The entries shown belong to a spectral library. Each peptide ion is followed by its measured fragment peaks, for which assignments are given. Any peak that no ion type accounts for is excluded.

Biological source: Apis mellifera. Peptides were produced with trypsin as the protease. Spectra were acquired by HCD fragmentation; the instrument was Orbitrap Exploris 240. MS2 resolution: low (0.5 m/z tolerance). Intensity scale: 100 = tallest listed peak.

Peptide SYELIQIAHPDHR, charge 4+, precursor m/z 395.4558
[223.2, 100] [a2]
[312.3, 94] [y2]
[251.2, 55] [b2]
[524.3, 39] [y4]
[380.2, 35] [b3]
[175.3, 34] [y1]
[136.2, 27] [imm. Y]
[295.2, 14] [y2-17]
[331.3, 14] [y5^2]
[525.3, 12] [y4 13C]
[294.2, 11] [y2-18]
[214.3, 11] [y3^2]
[381.2, 9] [b3 13C]
[732.4, 6] [y6]
[661.4, 5] [y5]
Probability correct: 99%

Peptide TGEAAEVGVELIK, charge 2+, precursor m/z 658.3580
[159.2, 100] [b2]
[288.2, 63] [b3]
[260.2, 35] [y2 or a3]
[147.2, 34] [y1]
[131.2, 31] [a2]
[359.2, 22] [b4]
[341.2, 20] [b4-18]
[270.2, 20] [b3-18]
[373.3, 19] [y3]
[243.2, 17] [y2-17]
[502.3, 15] [y4]
[412.2, 12] [b5-18]
[430.2, 12] [b5]
[757.5, 12] [y7]
[484.4, 11] [y4-18]
[886.6, 9] [y8]
[559.3, 9] [b6]
[957.6, 9] [y9]
[141.2, 9] [b2-18]
Probability correct: 99%

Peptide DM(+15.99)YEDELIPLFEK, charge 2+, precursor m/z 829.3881
[633.5, 100] [y5]
[263.2, 59] [b2]
[634.4, 45] [y5 13C]
[423.3, 44] [y3]
[136.2, 40] [imm. Y]
[258.2, 23] [y2-18]
[426.2, 23] [b3]
[147.2, 19] [y1]
[245.2, 19] [b2-18]
[537.3, 16] [b4-18]
[408.2, 14] [b3-18]
[276.2, 14] [y2]
[536.4, 13] [y4]
[746.5, 13] [y6]
[424.3, 12] [y3 13C]
Probability correct: 99%

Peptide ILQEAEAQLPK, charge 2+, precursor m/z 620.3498
[199.3, 100] [a2]
[244.2, 64] [y2]
[227.3, 59] [b2]
[129.2, 30] [y1-18]
[147.2, 25] [y1]
[357.3, 24] [y3]
[556.4, 20] [y5]
[885.5, 19] [y8]
[756.5, 18] [y7]
[226.2, 17] [y2-18]
[996.7, 13] [b9]
[355.3, 12] [b3]
[685.4, 11] [y6]
[1013.6, 11] [y9]
[485.3, 11] [y4]
[209.2, 10] [b2-18]
Probability correct: 99%

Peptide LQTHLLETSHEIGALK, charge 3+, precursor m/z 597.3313
[147.2, 100] [y1]
[242.2, 87] [b2]
[260.2, 52] [y2]
[225.2, 48] [b2-17]
[251.2, 43] [y5^2]
[388.3, 42] [y4]
[630.5, 38] [y6]
[297.2, 34] [b5^2]
[501.4, 32] [y5]
[315.2, 28] [a3]
[480.2, 26] [b4]
[593.4, 25] [b5]
[384.3, 22] [y7^2]
[767.5, 21] [y7]
[166.2, 20] [y3^2]
Probability correct: 99%